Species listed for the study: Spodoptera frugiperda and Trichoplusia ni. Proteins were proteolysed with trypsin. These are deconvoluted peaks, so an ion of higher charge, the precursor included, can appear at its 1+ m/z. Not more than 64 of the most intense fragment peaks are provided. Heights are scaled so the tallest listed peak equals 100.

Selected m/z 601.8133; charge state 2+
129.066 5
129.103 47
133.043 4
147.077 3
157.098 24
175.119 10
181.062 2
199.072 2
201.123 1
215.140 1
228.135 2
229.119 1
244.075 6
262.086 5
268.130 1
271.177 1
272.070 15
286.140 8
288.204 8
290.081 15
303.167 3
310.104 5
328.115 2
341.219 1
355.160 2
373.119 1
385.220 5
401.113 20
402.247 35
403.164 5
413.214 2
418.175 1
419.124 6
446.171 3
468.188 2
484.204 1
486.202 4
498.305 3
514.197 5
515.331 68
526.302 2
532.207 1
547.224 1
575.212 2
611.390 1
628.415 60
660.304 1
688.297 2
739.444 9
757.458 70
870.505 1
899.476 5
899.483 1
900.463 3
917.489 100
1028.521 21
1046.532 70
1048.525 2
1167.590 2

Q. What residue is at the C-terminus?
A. That is arginine (R).

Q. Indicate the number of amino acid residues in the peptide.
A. The peptide has 10 residues.

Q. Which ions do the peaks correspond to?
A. 129.103 -> a2, 133.043 -> imm. C(cam), 157.098 -> b2, 175.119 -> y1, 201.123 -> int. VE-CO, 228.135 -> int. IN, 229.119 -> int. VE, 262.086 -> int. EC[Carbamidomethyl]-CO, 268.130 -> b3-H2O, 271.177 -> y2-NH3, 272.070 -> int. EC[Carbamidomethyl]-H2O, 286.140 -> b3, 288.204 -> y2, 290.081 -> int. EC[Carbamidomethyl], 341.219 -> int. IIN, 385.220 -> y3-NH3, 401.113 -> int. EC[Carbamidomethyl]E-H2O, 402.247 -> y3, 403.164 -> int. C[Carbamidomethyl]EI, 418.175 -> a4, 419.124 -> int. EC[Carbamidomethyl]E, 446.171 -> b4, 498.305 -> y4-NH3, 515.331 -> y4, 532.207 -> int. EC[Carbamidomethyl]EI, 575.212 -> b5, 611.390 -> y5-NH3, 628.415 -> y5, 660.304 -> a6, 688.297 -> b6, 739.444 -> y6-H2O, 757.458 -> y6, 899.476 -> y7-H2O, 900.463 -> y7-NH3, 917.489 -> y7, 1046.532 -> y8

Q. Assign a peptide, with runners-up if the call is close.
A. GVEC[Carbamidomethyl]EIINLR (prob. 99%)

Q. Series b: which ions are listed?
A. b2, b3, b4, b5 and b6.